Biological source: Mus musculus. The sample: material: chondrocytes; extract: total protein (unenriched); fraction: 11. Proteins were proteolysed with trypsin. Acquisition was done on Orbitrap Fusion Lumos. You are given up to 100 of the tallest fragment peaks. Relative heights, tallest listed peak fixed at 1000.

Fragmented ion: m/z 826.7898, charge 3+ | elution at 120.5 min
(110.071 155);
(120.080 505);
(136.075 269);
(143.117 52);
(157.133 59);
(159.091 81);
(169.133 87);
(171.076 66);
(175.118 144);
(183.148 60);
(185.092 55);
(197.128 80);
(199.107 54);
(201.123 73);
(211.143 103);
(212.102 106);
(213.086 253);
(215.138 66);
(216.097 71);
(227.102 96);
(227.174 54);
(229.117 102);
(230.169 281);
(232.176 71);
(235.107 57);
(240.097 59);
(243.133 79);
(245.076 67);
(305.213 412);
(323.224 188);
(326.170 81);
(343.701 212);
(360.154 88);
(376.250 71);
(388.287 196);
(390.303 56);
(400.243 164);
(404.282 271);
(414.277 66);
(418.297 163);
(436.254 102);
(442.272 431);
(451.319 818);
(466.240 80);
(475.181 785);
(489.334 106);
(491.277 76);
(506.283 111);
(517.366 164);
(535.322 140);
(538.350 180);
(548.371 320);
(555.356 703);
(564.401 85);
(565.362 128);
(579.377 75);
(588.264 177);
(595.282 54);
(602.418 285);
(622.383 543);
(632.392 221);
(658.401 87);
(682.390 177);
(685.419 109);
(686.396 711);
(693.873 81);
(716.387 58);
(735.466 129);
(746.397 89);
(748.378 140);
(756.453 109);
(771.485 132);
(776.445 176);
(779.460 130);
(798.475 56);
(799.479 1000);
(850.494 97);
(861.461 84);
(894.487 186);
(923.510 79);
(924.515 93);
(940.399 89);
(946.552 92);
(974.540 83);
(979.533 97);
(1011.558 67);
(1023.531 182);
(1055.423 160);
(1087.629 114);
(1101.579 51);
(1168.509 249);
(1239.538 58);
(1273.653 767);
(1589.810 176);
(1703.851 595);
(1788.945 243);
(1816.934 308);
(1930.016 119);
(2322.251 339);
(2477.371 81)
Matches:
1. [TMTpro]-HLMLPDFDLLEDIGNK[TMTpro], probability 0.99
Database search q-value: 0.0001
Source protein: X-ray repair cross-complementing protein 5 (Xrcc5, P27641)
Residues: 82-97
Observed mass: 2477.348 Da
Residues the ladder does not order: P5-D6, F7-D8
Fragment matches:
799.479 → b4
451.319 → y1
475.181 → PDFD internal
1273.653 → b8
686.396 → b3
555.356 → b2
622.383 → y3
120.080 → immonium F
442.272 → b1
305.213 → cleaved tag
343.701 → b3^2
588.264 → PDFDL internal
400.243 → b4^2
110.071 → immonium H
771.485 → a4
735.466 → y4
565.362 → y2
506.283 → b6^2
979.533 → y6
850.494 → y5
360.154 → PDF internal
658.401 → a3
326.170 → LPD internal
693.873 → b9^2
1011.558 → b6
414.277 → a1